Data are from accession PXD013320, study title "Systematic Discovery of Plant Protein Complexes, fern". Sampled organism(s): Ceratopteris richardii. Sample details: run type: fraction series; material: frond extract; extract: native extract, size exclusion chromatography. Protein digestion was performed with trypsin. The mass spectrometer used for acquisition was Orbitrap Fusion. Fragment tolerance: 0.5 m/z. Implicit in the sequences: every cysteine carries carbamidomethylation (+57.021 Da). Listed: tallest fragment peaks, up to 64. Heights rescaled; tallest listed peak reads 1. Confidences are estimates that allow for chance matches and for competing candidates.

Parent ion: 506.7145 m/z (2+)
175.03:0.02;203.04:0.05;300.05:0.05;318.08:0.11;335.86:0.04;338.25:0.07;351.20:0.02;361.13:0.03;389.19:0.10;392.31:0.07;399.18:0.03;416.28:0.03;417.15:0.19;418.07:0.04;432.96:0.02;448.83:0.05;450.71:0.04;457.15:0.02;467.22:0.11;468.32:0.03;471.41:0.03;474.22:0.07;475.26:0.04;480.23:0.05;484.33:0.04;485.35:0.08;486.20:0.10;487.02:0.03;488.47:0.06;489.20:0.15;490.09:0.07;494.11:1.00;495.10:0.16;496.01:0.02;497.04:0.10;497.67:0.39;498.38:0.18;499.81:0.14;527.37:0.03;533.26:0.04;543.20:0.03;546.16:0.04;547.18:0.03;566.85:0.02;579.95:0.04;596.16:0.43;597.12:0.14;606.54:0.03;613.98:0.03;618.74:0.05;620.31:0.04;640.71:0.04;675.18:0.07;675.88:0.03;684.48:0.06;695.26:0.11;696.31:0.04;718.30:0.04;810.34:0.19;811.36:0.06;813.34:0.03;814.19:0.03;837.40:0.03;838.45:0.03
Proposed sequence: DSDVEEYR - 99%
Calculated mass: 1011.4145 Da | Matched intensity: 41% | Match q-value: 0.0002 | Taxon: Ceratopteris richardii | Stretches of unproven order: D1-S2, Y7-R8
Assignments:
- b2, 203.04
- b3-H2O, 300.05
- b3, 318.08
- y2, 338.25
- a4, 389.19
- b4-H2O, 399.18
- b4, 417.15
- b4 M+1, 418.07
- y3, 467.22
- y3 M+1, 468.32
- precursor-H2O++, 497.67
- b5, 546.16
- y4, 596.16
- y4 M+1, 597.12
- b6, 675.18
- y5, 695.26
- y5 M+1, 696.31
- y6, 810.34
- y6 M+1, 811.36